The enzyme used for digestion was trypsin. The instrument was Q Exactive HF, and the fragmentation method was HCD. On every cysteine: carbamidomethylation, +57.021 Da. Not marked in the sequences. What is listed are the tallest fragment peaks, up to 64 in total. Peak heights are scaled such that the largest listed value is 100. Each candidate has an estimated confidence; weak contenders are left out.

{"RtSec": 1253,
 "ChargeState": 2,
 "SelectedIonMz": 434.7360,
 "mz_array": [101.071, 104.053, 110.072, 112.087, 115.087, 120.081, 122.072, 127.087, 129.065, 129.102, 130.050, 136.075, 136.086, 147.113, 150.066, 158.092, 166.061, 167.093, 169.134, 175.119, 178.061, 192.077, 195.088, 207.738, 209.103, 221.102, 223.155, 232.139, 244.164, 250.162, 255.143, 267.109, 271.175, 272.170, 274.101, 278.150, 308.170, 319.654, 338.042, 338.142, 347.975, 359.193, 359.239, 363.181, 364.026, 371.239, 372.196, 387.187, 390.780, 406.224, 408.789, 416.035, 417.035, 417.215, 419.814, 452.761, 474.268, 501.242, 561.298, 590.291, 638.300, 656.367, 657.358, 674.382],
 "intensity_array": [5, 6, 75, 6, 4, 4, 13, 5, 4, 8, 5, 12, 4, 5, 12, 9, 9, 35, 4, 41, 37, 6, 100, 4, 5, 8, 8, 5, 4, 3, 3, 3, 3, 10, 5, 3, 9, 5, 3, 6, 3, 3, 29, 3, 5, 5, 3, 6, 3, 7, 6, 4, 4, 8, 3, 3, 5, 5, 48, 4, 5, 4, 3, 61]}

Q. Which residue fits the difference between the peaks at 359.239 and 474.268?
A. The step is 115.029; asparagine (N) with deamidation has residue mass 115.027 and matches it.

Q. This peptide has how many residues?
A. 8 residues.

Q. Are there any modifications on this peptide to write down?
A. Modified: yes (deamidation on N5).

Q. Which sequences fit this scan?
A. GHISN(deam)AIR [almost certain]

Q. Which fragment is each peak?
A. {"175.119": "y1", "359.239": "y3", "474.268": "y4", "561.298": "y5", "674.382": "y6", "406.224": "y7^2", "195.088": "b2", "308.170": "b3", "158.092": "y1-NH3", "271.175": "y2-NH3", "656.367": "y6-H2O", "657.358": "y6-NH3", "167.093": "a2", "274.101": "SN(deam)A internal", "387.187": "ISN(deam)A internal", "110.072": "H immonium", "112.087": "R-NH3 immonium"}